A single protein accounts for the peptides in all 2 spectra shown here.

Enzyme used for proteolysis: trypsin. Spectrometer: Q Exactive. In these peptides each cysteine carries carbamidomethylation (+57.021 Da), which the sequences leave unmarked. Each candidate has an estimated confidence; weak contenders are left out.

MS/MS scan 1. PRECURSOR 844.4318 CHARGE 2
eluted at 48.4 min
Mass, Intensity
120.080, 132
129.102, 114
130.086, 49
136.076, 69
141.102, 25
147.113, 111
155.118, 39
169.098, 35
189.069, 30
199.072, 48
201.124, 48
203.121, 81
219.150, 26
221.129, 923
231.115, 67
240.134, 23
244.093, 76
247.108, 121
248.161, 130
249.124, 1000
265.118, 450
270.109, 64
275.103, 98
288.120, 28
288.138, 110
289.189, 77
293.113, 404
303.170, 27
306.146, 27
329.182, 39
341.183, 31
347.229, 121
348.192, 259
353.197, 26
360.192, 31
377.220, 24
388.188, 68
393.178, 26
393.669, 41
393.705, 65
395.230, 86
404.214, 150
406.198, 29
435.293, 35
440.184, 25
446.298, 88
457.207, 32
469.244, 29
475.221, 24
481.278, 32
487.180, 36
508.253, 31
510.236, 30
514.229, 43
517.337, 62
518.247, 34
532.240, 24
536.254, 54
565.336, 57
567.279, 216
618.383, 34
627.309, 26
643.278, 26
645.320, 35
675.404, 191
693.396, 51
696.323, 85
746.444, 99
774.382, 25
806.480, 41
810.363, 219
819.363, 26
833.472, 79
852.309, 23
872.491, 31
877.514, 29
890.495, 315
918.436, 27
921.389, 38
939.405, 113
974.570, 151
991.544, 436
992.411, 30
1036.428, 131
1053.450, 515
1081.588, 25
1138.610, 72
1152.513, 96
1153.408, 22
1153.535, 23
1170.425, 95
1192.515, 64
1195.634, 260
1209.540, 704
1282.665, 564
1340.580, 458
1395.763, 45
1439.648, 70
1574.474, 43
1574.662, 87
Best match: EYISGFTGSAGTAVVTK - high
Peak identities: {"1282.665": "y14", "265.118": "a2", "991.544": "y11", "293.113": "b2", "890.495": "y10", "1195.634": "y13", "675.404": "y7", "120.080": "immonium F", "248.161": "y2", "347.229": "y3", "129.102": "y1-H2O", "147.113": "y1", "746.444": "y8", "275.103": "b2-H2O", "446.298": "y4", "833.472": "y9", "1138.610": "y12", "136.076": "immonium Y", "388.188": "b3-H2O", "517.337": "y5", "130.086": "y1-NH3", "329.182": "int(GTAV)", "618.383": "y6", "872.491": "y10-H2O", "406.198": "b3", "306.146": "int(GFT)", "393.178": "int(SGFT)", "532.240": "b5-H2O", "475.221": "b4-H2O"}
Likely interfering peptide: TFVMGVNENEYDAAK, 2+, precursor 844.39. Ions: b2 249.124, y3 289.189, b3 348.192, y4 404.214, b5 536.254, y5 567.279, y6 696.323, y7 810.363, y8 939.405, y9 1053.450, y10 1152.513, y11 1209.540, y12 1340.580, y13 1439.648

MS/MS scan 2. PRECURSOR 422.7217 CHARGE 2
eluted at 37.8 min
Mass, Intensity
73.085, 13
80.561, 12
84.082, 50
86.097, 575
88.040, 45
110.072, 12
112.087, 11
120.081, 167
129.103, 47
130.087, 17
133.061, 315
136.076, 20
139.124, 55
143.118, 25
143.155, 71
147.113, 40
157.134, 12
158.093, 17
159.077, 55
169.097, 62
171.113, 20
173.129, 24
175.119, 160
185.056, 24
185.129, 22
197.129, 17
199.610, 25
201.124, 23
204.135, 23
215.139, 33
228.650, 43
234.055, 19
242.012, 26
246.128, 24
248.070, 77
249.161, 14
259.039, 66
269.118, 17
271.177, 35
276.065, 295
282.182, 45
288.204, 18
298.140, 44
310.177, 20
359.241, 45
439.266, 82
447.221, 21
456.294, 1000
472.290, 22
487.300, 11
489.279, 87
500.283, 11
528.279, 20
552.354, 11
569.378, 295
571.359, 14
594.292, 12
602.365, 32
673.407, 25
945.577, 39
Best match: DCLPAIR - high
Peak identities: {"456.294": "y4", "86.097": "immonium L/I", "276.065": "b2", "569.378": "y5", "175.119": "y1", "439.266": "y4-NH3", "248.070": "a2", "169.097": "int(PA)", "282.182": "int(LPA)", "359.241": "y3", "88.040": "a1", "228.650": "y4(2+)", "271.177": "y2-NH3", "185.129": "int(AI)", "288.204": "y2", "158.093": "y1-NH3", "157.134": "int(AI-CO)", "552.354": "y5-NH3", "112.087": "immonium R-NH3"}

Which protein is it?
Aminopeptidase P family protein (FUT82_13130, A0A0B7GR24, Treponema phagedenis).

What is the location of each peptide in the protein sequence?
EYISGFTGSAGTAVVTK (43-59), DCLPAIR (127-133).

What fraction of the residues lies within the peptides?
The sequence coverage is 24 of 586 residues, equal to 4%.